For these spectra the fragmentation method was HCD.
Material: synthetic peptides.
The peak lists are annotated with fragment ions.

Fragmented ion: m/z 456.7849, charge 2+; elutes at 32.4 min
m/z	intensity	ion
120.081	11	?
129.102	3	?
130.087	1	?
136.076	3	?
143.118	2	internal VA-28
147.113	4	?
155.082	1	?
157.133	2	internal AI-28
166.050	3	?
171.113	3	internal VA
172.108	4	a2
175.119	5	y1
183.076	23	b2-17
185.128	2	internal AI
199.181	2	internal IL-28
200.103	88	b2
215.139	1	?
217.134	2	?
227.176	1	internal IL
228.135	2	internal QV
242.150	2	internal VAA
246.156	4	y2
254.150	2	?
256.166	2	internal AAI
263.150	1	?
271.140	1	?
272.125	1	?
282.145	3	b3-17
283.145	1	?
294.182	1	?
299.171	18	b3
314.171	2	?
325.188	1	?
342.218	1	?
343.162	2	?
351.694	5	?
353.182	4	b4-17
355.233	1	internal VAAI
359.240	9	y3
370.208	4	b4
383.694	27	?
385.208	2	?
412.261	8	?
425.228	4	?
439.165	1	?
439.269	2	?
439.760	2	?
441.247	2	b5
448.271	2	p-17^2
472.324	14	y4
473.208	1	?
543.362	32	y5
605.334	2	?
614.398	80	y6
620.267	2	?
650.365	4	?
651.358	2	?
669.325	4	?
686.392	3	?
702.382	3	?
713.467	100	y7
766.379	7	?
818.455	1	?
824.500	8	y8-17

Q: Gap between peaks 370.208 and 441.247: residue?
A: Observed difference: 71.039. Matching residue: alanine (A). Residue mass: 71.037.

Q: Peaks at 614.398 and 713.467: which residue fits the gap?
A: The difference is 99.069, which corresponds to valine (V), residue mass 99.068.

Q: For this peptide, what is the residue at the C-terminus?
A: R, that is, arginine.

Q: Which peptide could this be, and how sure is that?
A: AQVAAILAR
Match confidence: 99%

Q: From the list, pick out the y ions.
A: y1, y2, y3, y4, y5, y6 and y7.